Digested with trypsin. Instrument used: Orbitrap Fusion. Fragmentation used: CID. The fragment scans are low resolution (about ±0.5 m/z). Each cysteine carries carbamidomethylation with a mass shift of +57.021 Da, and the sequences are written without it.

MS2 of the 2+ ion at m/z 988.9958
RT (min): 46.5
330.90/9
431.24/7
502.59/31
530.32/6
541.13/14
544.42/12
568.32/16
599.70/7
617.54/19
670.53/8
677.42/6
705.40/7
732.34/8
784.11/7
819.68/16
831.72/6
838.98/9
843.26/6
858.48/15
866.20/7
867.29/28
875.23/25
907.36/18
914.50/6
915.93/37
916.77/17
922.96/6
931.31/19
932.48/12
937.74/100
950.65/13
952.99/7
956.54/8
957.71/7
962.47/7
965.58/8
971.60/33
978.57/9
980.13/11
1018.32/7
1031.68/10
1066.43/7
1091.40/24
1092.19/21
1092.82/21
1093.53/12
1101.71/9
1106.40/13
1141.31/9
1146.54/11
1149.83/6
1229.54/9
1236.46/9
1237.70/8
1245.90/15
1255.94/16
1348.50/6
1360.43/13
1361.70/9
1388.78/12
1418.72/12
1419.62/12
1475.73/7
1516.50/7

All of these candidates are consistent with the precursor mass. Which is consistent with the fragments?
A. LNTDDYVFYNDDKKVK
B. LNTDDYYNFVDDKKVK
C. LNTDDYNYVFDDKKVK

Choice B, LNTDDYYNFVDDKKVK. The b and y ion matches total 12 for A, 16 for B and 14 for C.

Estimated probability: 99%
Fragment ions:
502.59 y4
599.70 y5-H2O
617.54 y5
705.40 b6-NH3
732.34 y6
831.72 y7
915.93 b15++
971.60 a8
978.57 y8
980.13 precursor-H2O++
1092.82 y9
1146.54 b9
1245.90 b10
1255.94 y10
1418.72 y11
1419.62 y11 iso1
1475.73 b12